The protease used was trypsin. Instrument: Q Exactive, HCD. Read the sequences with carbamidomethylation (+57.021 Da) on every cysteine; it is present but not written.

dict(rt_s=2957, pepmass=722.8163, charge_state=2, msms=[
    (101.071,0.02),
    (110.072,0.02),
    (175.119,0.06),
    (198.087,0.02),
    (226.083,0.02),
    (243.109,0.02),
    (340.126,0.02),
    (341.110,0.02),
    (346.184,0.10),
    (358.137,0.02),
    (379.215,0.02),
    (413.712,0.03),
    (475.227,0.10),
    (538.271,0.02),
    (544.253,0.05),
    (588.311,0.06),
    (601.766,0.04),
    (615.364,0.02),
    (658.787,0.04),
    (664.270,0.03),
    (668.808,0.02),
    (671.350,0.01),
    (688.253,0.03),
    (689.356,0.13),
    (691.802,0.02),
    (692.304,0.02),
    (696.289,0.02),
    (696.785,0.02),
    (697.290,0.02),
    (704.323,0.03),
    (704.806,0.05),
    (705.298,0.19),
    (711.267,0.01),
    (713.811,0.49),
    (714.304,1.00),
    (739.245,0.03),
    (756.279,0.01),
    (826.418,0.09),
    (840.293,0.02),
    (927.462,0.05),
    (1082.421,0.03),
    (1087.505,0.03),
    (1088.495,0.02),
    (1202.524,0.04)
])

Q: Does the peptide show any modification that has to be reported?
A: The answer is no.

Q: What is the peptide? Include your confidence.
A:
1. QNDCTHTIEGNR 0.99

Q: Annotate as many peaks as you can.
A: a1 at 101.071; imm. H at 110.072; y1 at 175.119; b2-NH3 at 226.083; b2 at 243.109; b3-H2O at 340.126; b3-NH3 at 341.110; y3 at 346.184; b3 at 358.137; y7^2+ at 413.712; y4 at 475.227; y9^2+ at 544.253; y5 at 588.311; y10^2+ at 601.766; y11^2+ at 658.787; y6-H2O at 671.350; y6 at 689.356; prec-H2O^2+ at 713.811; prec-NH3^2+ at 714.304; b6-NH3 at 739.245; b6 at 756.279; y7 at 826.418; b7-NH3 at 840.293; y8 at 927.462; b9-NH3 at 1082.421; y9 at 1087.505; y10 at 1202.524

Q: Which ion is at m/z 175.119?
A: m/z 175.119 is assigned as y1, that is, the last residue (R), charge 1+.

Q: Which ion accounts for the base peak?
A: m/z 714.304 is due to prec-NH3^2+, that is, the whole peptide after loss of ammonia.